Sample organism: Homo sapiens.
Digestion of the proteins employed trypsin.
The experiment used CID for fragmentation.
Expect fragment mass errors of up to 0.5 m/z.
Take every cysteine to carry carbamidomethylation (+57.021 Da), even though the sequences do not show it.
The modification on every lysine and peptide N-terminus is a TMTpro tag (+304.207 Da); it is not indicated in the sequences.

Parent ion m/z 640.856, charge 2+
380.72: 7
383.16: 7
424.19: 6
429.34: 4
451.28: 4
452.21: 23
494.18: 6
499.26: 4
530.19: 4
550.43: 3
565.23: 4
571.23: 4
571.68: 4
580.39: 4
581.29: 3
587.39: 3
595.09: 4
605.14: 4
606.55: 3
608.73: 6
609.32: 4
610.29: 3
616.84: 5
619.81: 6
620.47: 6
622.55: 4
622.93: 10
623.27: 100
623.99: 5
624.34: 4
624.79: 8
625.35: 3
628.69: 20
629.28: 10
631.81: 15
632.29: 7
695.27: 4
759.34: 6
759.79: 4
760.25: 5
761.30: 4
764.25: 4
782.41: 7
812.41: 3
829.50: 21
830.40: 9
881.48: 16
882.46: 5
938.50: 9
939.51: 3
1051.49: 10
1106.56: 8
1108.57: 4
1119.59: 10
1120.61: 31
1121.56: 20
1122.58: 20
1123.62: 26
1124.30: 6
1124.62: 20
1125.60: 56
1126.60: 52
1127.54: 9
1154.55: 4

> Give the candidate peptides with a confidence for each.
FWGSVGPAR
Chance of being right: 98%

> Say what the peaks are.
499.26 = y5, 829.50 = y8, 452.21 = b1, 782.41 = b4, 881.48 = b5, 938.50 = b6, 1106.56 = b8, 383.16 = y4-NH3, 812.41 = y8-NH3, 620.47 = b2-H2O, 424.19 = a1, 631.81 = precursor-H2O(2+), 830.40 = y8 13C, 882.46 = b5 13C, 939.51 = b6 13C

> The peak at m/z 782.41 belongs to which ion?
Ion: b4. m/z: 782.41. Corresponds to the first 4 residues (FWGS), charge 1+.

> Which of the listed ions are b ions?
b1, b4, b5, b6 and b8.

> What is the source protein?
GH3 domain-containing protein (GHDC, Q8N2G8), residues 475 to 483.

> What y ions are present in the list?
y5 and y8.